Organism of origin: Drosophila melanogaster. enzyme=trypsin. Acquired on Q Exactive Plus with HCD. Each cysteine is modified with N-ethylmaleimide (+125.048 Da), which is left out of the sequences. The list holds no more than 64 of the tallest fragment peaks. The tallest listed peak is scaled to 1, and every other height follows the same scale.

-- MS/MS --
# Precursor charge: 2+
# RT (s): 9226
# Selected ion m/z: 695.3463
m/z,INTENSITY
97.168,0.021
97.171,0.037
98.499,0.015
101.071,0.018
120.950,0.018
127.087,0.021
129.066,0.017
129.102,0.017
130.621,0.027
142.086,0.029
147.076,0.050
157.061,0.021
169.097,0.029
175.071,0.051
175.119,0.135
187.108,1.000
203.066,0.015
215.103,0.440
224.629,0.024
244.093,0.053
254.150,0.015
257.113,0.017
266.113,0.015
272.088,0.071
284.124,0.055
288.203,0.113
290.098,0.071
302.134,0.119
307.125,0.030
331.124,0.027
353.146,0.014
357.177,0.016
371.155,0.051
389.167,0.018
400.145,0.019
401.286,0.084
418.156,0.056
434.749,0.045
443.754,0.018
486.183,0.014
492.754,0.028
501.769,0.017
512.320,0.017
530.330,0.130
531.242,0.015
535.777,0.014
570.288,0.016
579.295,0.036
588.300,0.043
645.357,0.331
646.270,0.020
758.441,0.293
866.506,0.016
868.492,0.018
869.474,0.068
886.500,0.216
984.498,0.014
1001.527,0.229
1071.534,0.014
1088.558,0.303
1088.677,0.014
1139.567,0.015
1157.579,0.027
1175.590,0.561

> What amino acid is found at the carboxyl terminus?
Residue: arginine (R).

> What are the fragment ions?
101.071 immonium Q
147.076 internal SS-CO
157.061 internal SS-H2O
175.071 internal SS
175.119 y1
187.108 a2
203.066 internal SD
215.103 b2
244.093 internal DQ
272.088 internal SSD-H2O
284.124 b3-H2O
288.203 y2
290.098 internal SSD
302.134 b3
331.124 internal SDQ
357.177 internal DQL
371.155 b4-H2O
389.167 b4
401.286 y3
418.156 internal SSDQ
434.749 y7-H2O 2+
443.754 y7 2+
486.183 b5-H2O
492.754 y8-NH3 2+
512.320 y4-H2O
530.330 y4
535.777 y9-H2O 2+
579.295 y10-H2O 2+
588.300 y10 2+
645.357 y5
758.441 y6
868.492 y7-H2O
869.474 y7-NH3
886.500 y7
984.498 y8-NH3
1001.527 y8
1071.534 y9-NH3
1088.558 y9
1157.579 y10-H2O
1175.590 y10

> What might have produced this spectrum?
DVSSDQLDEILR
Probability correct: 0.99
Other possibilities: n/a

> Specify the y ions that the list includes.
y1, y2, y3, y4, y5, y6, y7, y8, y9 and y10.

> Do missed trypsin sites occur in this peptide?
Missed sites: 0.